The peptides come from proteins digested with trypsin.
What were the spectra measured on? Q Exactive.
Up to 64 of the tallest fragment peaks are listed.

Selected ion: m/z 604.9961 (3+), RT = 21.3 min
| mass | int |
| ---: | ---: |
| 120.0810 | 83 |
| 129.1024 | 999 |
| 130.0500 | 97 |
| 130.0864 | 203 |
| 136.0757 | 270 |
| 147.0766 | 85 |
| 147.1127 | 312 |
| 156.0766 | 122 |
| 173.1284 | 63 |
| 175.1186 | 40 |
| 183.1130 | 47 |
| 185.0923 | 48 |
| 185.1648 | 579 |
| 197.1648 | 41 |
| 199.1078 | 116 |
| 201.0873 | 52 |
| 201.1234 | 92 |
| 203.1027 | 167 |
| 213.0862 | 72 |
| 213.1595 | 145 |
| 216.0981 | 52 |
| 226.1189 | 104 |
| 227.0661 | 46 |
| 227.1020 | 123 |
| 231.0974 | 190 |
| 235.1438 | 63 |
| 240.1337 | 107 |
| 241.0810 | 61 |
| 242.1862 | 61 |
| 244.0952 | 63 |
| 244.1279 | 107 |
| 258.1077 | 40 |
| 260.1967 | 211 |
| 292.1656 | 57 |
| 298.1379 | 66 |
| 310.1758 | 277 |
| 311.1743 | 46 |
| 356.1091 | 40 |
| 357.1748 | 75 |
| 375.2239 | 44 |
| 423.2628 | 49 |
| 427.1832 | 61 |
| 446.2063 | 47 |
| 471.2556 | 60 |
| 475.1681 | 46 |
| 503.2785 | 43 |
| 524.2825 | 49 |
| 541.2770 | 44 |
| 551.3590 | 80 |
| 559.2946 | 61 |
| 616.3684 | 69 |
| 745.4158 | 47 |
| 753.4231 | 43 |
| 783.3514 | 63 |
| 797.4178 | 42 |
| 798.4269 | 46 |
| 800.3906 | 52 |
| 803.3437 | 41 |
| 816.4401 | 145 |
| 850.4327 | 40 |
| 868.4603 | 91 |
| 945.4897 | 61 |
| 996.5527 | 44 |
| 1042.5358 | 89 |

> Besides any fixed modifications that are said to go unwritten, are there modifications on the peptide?
The answer is no.

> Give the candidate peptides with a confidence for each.
KLNDKATPEAELQDIK
Assignment confidence: 99%
Other candidates: n/a

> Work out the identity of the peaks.
y1-H2O (129.1024) | y1-NH3 (130.0864) | y1 (147.1127) | b2 (242.1862) | y2 (260.1967) | int PEA (298.1379) | int LQD (357.1748) | y3 (375.2239) | int PEAE (427.1832) | b4 (471.2556) | y4 (503.2785) | y5 (616.3684) | y6 (745.4158) | b7-H2O (753.4231) | y7-H2O (798.4269) | y7 (816.4401) | y8 (945.4897) | y9 (1042.5358)
Likely also present: IVTEEDEKAMDKIYK (3+, m/z 604.64): b2 (213.1595) | y2 (310.1758) | y3 (423.2628) | y4 (551.3590) | y6 (797.4178) | y7 (868.4603) | y8 (996.5527)